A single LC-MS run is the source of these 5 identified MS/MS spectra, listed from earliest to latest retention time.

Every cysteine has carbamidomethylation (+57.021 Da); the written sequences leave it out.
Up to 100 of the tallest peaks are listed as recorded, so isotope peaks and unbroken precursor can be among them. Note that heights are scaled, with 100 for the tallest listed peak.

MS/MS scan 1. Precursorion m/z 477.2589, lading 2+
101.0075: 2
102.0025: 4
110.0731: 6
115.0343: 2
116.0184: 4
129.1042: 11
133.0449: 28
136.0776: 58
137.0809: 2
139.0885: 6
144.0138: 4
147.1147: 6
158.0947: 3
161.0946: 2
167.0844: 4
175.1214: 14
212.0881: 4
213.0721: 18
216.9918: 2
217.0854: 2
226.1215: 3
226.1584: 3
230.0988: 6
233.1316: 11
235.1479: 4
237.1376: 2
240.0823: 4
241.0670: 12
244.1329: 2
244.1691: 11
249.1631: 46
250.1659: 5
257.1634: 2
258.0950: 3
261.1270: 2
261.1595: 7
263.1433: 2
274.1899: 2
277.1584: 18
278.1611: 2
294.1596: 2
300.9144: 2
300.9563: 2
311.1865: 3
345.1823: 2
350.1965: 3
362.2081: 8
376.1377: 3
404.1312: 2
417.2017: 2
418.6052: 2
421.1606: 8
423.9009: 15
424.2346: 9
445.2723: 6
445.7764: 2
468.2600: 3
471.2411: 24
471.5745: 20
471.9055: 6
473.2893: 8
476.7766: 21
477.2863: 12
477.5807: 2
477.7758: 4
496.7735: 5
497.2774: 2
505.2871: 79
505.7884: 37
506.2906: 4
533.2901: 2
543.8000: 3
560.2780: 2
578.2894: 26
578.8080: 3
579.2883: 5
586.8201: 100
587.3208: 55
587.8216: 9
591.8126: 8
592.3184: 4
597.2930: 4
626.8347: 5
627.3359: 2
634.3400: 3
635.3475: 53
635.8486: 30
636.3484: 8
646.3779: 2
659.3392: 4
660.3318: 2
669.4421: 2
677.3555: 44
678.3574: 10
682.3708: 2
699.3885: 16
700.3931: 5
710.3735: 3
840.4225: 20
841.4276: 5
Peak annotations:
y1 +K: 147.1147
y2 +N: 261.1595
y3 +T: 362.2081
y5 +TD: 578.2894
y6 +V: 677.3555
y7 +Y: 840.4225
b2 +IY: 277.1584
y1-H2O: 129.1042
y2-NH3: 244.1329
y3-NH3: 345.1823
y5-H2O: 560.2780
y6-H2O: 659.3392
y6-NH3: 660.3318
a2: 249.1631
VTDT internal: 417.2017
immonium Y: 136.0776
immonium Y M+1: 137.0809
a2 M+1: 250.1659
b2 M+1: 278.1611
y5 M+1: 579.2883
y6 M+1: 678.3574
y7 M+1: 841.4276
Call: IYVTDTNK (prob. 99%)

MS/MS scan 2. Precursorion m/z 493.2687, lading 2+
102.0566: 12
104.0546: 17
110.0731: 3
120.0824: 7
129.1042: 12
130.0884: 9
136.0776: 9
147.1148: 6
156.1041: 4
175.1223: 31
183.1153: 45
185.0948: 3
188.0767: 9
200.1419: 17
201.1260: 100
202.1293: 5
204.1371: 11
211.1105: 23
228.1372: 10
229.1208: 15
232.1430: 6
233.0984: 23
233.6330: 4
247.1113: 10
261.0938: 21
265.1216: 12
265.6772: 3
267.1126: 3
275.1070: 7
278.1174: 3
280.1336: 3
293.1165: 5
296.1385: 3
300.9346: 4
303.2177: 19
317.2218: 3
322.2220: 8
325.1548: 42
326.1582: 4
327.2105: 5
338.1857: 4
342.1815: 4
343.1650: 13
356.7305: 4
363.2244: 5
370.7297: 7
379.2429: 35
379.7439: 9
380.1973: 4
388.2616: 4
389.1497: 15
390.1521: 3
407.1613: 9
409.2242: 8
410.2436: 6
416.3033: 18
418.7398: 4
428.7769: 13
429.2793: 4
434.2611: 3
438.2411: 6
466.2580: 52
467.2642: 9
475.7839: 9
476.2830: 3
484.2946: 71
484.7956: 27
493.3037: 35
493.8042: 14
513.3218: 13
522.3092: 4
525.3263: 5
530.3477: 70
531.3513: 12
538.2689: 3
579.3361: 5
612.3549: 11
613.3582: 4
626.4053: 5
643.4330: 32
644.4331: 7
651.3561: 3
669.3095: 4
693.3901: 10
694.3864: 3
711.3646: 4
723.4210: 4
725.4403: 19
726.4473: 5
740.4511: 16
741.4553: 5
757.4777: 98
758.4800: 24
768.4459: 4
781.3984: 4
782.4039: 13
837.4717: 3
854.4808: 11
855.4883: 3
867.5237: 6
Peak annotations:
y1 +K: 147.1148
y2 +G: 204.1371
y3 +I: 317.2218
y4 +A: 388.2616
y5 +H: 525.3263
y6 +S: 612.3549
y7 +L: 725.4403
y7²⁺: 363.2244
y8 +E: 854.4808
b2 +ME: 261.0938
b6: 669.3095
b7 +I: 782.4039
y1-H2O: 129.1042
y1-NH3: 130.0884
y8-H2O²⁺: 418.7398
a2: 233.0984
immonium E: 102.0566
immonium M: 104.0546
immonium H: 110.0731
y6 M+1: 613.3582
y7 M+1: 726.4473
y8 M+1: 855.4883
Call: MELSHAIGK (prob. 90%)
Probable co-eluting peptide: EVNLNIKR (2+, m/z 493.30): y1 175.1223, b2 229.1208, y2 303.2177, b3 343.1650, y3 416.3033, y4 530.3477, y5 643.4330, y6 757.4777

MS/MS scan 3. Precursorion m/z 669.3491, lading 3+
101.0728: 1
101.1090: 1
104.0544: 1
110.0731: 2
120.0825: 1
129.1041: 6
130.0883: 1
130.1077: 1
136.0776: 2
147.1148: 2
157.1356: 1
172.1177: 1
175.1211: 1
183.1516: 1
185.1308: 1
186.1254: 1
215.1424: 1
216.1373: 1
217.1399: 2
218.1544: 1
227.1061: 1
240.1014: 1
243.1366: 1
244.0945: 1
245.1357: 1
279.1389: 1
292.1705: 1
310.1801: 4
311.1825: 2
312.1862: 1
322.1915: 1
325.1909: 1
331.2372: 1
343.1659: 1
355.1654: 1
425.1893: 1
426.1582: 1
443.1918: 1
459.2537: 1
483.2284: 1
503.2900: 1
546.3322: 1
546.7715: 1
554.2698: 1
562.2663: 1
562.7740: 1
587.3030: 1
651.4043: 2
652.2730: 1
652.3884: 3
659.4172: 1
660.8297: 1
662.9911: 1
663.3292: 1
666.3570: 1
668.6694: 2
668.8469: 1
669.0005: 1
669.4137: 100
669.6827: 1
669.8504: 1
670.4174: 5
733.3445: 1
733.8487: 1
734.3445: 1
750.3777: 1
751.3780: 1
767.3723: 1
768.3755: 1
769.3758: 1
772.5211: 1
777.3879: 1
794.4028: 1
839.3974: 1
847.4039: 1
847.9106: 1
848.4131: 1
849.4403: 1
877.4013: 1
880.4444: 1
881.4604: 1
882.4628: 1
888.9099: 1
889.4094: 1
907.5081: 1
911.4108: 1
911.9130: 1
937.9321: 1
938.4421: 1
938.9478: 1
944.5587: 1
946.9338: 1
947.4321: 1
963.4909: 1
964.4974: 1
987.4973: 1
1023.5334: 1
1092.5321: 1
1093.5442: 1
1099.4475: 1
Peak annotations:
y1 +K: 147.1148
y2 +A: 218.1544
y3 +I: 331.2372
y5 +NT: 546.3322
y6 +I: 659.4172
y9 +GDI: 944.5587
b2 +SK: 216.1373
b8: 877.4013
y1-H2O: 129.1041
y1-NH3: 130.0883
immonium K: 101.1090
y1-H2O M+1: 130.1077
Call: SKSETETNANGDIINTIAK (prob. 90%)
Probable co-eluting peptide: MIENVYQHFR (2+, m/z 668.84): y1 175.1211, b2 245.1357, y2 322.1915, y3 459.2537, y5 750.3777, y7 963.4909, y8 1092.5321

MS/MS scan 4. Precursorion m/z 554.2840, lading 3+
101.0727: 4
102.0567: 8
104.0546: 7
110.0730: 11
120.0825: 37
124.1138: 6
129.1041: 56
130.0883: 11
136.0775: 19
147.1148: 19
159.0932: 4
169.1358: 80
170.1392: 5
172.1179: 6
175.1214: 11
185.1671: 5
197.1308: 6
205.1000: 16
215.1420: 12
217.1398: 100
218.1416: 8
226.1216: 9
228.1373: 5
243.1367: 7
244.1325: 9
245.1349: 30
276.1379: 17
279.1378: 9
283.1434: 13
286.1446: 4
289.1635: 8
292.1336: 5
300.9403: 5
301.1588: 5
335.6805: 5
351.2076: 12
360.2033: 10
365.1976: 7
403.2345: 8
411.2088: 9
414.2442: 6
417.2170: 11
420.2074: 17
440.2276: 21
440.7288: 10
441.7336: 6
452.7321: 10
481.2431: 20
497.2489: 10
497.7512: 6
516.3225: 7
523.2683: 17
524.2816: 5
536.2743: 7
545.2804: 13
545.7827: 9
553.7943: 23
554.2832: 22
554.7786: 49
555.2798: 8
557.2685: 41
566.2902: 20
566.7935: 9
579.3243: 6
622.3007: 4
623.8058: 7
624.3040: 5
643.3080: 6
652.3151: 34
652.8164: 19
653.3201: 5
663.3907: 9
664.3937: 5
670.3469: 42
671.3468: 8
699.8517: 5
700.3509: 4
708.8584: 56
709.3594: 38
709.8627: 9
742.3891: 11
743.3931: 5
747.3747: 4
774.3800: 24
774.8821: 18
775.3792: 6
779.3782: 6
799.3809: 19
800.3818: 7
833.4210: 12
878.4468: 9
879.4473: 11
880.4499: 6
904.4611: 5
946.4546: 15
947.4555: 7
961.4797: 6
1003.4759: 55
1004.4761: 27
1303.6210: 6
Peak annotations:
y1 +R: 175.1214
y3 +NA: 360.2033
y4 +Y: 523.2683
y6 +EF: 799.3809
y7 +F: 946.4546
y8 +G: 1003.4759
y9²⁺ +K: 566.2902
y10²⁺ +D: 623.8058
y11 +G: 1303.6210
y11²⁺: 652.3151
y12²⁺ +I: 708.8584
y13²⁺ +M: 774.3800
b2 +IM: 245.1349
y11-H2O²⁺: 643.3080
y12-H2O²⁺: 699.8517
a2: 217.1398
precursor³⁺: 554.2832
GF internal: 205.1000
DK internal: 244.1325
IGD internal: 286.1446
immonium E: 102.0567
immonium M: 104.0546
immonium F: 120.0825
immonium Y: 136.0775
a2 M+1: 218.1416
y9²⁺ M+1: 566.7935
y10²⁺ M+1: 624.3040
y11²⁺ M+1: 652.8164
y11²⁺ M+2: 653.3201
y12-H2O²⁺ M+1: 700.3509
y12²⁺ M+1: 709.3594
y12²⁺ M+2: 709.8627
y13²⁺ M+1: 774.8821
y13²⁺ M+2: 775.3792
y6 M+1: 800.3818
y7 M+1: 947.4555
y8 M+1: 1004.4761
Call: IMIGDKGFEFYNAR (prob. 99%)
Probable co-eluting peptide: LGEHNIDVLEGNEQFINAAK (4+, m/z 553.54): y1 147.1148, y4 403.2345, y5 516.3225, y6 663.3907, b7 779.3782, b8 878.4468

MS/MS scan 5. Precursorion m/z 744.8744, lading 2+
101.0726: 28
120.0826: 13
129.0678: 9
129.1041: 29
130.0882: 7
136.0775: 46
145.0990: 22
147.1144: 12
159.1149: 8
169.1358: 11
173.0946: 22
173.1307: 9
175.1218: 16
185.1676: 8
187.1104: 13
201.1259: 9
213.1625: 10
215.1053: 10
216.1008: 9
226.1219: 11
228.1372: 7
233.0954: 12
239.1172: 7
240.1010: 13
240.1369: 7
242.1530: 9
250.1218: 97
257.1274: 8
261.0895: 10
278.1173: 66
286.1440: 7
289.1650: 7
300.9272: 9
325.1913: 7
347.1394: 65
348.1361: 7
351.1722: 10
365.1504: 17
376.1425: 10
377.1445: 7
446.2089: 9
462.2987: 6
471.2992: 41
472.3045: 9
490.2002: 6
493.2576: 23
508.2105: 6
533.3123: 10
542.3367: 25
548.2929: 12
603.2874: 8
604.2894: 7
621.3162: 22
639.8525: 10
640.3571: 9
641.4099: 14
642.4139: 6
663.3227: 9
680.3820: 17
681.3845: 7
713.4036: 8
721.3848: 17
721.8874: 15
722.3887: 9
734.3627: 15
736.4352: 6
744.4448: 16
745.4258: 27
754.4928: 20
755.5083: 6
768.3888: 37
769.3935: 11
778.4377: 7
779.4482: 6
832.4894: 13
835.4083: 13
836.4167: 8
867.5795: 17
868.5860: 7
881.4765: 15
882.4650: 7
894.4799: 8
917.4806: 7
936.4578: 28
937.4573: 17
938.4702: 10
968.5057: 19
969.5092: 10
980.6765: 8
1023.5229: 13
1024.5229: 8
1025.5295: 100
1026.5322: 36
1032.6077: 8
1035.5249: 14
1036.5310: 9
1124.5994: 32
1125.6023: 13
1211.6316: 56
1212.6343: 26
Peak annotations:
y1 +R: 175.1218
y2 +N: 289.1650
y4 +GF: 493.2576
y5 +Q: 621.3162
y6 +F: 768.3888
y7 +L: 881.4765
y8 +S: 968.5057
y9 +G: 1025.5295
y10 +V: 1124.5994
y11 +S: 1211.6316
b2 +NY: 278.1173
b3 +S: 365.1504
b2-NH3: 261.0895
b3-H2O: 347.1394
b4-H2O: 446.2089
a2: 250.1218
SV-CO internal: 159.1149
SL-CO internal: 173.1307
SV internal: 187.1104
SL internal: 201.1259
immonium Q: 101.0726
immonium F: 120.0826
immonium Y: 136.0775
y6 M+1: 769.3935
y8 M+1: 969.5092
y9 M+1: 1026.5322
y10 M+1: 1125.6023
y11 M+1: 1212.6343
Call: NYSVGSLFQGFNR (prob. 99%)
Probable co-eluting peptide: TGGYELLLVAPQVK (2+, m/z 744.44): y1 147.1144, b3 216.1008, y4 471.2992, b5 508.2105, y5 542.3367, y6 641.4099, y7 754.4928, y8 867.5795

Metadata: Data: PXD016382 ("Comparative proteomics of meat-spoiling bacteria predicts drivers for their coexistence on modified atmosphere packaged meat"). The sample: material: bacterial cells; medium: meat simulation medium; time: exponential growth phase. Cleavage enzyme: trypsin. MS2 spectra: HCD, acquired on Q Exactive HF-X.